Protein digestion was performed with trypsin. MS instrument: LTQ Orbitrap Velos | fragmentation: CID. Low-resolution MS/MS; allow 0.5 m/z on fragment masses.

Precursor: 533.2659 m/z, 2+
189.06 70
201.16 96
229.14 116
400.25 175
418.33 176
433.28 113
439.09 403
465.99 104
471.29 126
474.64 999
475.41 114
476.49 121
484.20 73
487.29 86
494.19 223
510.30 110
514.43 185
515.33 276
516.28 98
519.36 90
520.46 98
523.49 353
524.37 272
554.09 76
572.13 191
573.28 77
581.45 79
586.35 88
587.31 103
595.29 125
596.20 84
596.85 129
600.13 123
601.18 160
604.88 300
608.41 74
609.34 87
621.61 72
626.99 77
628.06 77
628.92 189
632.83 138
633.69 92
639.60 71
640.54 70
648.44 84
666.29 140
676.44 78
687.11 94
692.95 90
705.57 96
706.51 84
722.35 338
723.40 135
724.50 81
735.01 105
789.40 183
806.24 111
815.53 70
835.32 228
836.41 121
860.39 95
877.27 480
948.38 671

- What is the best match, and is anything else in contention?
  NEGVATYAAAV (0.99)

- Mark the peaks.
  m/z 189.06: y2
m/z 400.25: b4
m/z 471.29: b5
m/z 494.19: y5
m/z 554.09: b6-H2O
m/z 572.13: b6
m/z 573.28: b6 iso1
m/z 595.29: y6
m/z 666.29: y7
m/z 806.24: b8
m/z 860.39: b9-NH3
m/z 877.27: b9
m/z 948.38: b10

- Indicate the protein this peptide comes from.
  Catenin beta-1 (CTNNB1, P35222), residues 648 to 658.

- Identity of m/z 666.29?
  That peak, m/z 666.29, is y7: the last 7 residues (ATYAAAV), charge 1+.

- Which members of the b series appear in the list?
  b4, b5, b6, b8, b9 and b10.